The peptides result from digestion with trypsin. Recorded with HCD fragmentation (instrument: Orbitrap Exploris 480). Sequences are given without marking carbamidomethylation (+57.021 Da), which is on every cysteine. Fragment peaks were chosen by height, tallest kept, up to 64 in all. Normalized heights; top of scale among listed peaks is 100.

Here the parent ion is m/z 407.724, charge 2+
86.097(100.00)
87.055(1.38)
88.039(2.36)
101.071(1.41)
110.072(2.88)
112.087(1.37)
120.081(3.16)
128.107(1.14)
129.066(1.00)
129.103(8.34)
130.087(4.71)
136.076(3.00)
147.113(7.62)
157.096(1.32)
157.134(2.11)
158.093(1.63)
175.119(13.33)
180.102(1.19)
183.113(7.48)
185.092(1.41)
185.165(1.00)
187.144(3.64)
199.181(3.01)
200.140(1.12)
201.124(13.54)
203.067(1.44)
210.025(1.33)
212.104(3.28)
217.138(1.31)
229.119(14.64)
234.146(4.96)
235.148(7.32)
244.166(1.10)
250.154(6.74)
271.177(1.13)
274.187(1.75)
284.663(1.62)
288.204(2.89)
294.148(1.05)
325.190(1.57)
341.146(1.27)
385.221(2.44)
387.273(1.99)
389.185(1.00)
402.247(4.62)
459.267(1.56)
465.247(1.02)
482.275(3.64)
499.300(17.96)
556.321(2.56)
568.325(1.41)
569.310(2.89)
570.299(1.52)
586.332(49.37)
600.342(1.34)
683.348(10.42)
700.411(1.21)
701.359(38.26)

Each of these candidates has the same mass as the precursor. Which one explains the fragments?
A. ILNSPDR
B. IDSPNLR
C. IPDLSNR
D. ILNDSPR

Answer: B
Counting the matched b and y ions gives 2 for A, 8 for B, 2 for C and 2 for D.

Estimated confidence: confident
Assignments: 86.097 is imm L/I; 87.055 is imm N; 88.039 is imm D; 112.087 is imm R-NH3; 157.096 is int. SP-CO; 158.093 is y(1)-NH3; 175.119 is y(1); 185.092 is int. SP; 201.124 is a(2); 203.067 is int. DS; 212.104 is int. PN; 229.119 is b(2); 250.154 is y(4)++; 271.177 is y(2)-NH3; 284.663 is y(5)-H2O++; 288.204 is y(2); 325.190 is int. PNL; 385.221 is y(3)-NH3; 402.247 is y(3); 482.275 is y(4)-NH3; 499.300 is y(4); 568.325 is y(5)-H2O; 569.310 is y(5)-NH3; 586.332 is y(5); 683.348 is y(6)-H2O; 701.359 is y(6)